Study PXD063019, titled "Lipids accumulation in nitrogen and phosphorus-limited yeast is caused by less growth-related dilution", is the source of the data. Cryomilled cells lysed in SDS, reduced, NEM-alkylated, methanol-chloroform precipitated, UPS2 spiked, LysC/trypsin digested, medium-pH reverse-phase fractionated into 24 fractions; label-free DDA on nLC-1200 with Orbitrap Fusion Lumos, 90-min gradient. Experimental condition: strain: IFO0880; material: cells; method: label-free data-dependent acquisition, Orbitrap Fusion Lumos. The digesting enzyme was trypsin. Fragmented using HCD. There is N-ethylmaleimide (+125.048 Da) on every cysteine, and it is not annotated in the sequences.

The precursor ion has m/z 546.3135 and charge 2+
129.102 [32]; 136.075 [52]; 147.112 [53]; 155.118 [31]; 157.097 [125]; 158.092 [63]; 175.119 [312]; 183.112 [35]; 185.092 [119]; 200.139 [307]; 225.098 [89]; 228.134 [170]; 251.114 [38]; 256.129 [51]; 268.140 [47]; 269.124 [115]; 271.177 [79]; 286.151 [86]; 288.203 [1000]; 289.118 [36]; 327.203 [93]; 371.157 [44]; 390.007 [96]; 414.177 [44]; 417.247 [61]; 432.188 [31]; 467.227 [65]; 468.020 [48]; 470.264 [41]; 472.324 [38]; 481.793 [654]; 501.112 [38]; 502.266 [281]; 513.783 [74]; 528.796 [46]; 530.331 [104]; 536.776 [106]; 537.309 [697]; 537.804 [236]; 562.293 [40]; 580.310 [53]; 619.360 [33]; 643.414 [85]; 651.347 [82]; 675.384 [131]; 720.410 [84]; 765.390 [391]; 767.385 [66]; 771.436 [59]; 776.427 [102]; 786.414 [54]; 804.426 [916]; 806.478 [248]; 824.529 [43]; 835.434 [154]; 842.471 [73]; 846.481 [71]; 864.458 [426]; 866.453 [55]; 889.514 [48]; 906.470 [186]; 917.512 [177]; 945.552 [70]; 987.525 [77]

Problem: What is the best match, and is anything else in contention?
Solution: ERYLLELR
Match confidence: 0.99

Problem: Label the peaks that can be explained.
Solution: 175.119 -> y1, 288.203 -> y2, 417.247 -> y3, 530.331 -> y4, 643.414 -> y5, 806.478 -> y6, 481.793 -> y7 2+, 286.151 -> b2, 675.384 -> b5, 804.426 -> b6, 917.512 -> b7, 158.092 -> y1-NH3, 271.177 -> y2-NH3, 945.552 -> y7-NH3, 268.140 -> b2-H2O, 269.124 -> b2-NH3, 432.188 -> b3-NH3, 786.414 -> b6-H2O, 776.427 -> a6, 889.514 -> a7, 537.309 -> precursor-H2O 2+, 537.804 -> precursor-NH3 2+, 136.075 -> imm(Y)

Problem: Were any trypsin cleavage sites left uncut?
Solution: Missed after R2; count 1.

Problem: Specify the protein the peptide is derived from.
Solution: DNA replication licensing factor MCM6 (FGENESH: predicted gene_8.313, A0A0K3CIX4, Rhodotorula toruloides), residues 897 to 904 (other genes whose proteins hold it: 3).

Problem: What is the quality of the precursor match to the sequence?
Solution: The theoretical value, m/z 546.3140, yields a relative error of -1.0 ppm.

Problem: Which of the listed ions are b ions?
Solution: b2, b5, b6 and b7.